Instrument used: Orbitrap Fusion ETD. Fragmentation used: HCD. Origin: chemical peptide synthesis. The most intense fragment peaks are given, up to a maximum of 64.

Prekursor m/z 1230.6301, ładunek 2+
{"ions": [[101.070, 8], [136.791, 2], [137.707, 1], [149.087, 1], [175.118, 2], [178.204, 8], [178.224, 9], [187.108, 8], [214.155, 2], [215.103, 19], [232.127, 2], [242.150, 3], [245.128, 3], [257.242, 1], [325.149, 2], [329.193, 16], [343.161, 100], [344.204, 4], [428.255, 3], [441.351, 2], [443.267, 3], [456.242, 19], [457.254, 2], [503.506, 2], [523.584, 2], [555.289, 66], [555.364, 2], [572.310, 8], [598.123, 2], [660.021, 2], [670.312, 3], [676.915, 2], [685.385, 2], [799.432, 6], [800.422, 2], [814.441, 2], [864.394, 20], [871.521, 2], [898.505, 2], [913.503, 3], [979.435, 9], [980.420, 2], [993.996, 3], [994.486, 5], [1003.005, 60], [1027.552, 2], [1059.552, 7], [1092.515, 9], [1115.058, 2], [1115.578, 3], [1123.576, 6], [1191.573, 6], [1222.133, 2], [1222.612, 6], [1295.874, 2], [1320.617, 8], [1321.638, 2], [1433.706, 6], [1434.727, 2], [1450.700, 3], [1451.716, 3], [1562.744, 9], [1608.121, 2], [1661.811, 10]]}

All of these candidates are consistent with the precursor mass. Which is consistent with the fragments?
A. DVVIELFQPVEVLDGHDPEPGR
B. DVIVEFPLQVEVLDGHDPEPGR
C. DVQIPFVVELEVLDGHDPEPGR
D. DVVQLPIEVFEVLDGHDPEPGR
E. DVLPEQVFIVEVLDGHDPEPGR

Answer: C (DVQIPFVVELEVLDGHDPEPGR). Count of matched b and y ions: 12 for A, 14 for B, 21 for C, 12 for D and 12 for E.

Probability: 99%
Peaks accounted for: 175.118 -> y1+ | 329.193 -> y3+ | 555.289 -> y5+ | 670.312 -> y6+ | 864.394 -> y8+ | 1092.515 -> y10+ | 1191.573 -> y11+ | 1320.617 -> y12+ | 1433.706 -> y13+ | 1562.744 -> y14+ | 1661.811 -> y15+ | 1003.005 -> y18++ | 1059.552 -> y19++ | 1123.576 -> y20++ | 215.103 -> b2+ | 343.161 -> b3+ | 456.242 -> b4+ | 799.432 -> b7+ | 898.505 -> b8+ | 1027.552 -> b9+ | 1115.058 -> b20++ | 993.996 -> y18-H2O++ | 994.486 -> y18-NH3++ | 325.149 -> b3-H2O+ | 187.108 -> a2+ | 428.255 -> a4+ | 214.155 -> internal QI-CO | 242.150 -> internal QI | 245.128 -> internal PF | 443.267 -> internal PFVV | 572.310 -> internal PFVVE | 685.385 -> internal PFVVEL | 101.070 -> immonium Q | 800.422 -> b7+ isotope | 1115.578 -> b20++ isotope | 1321.638 -> y12+ isotope | 1434.727 -> y13+ isotope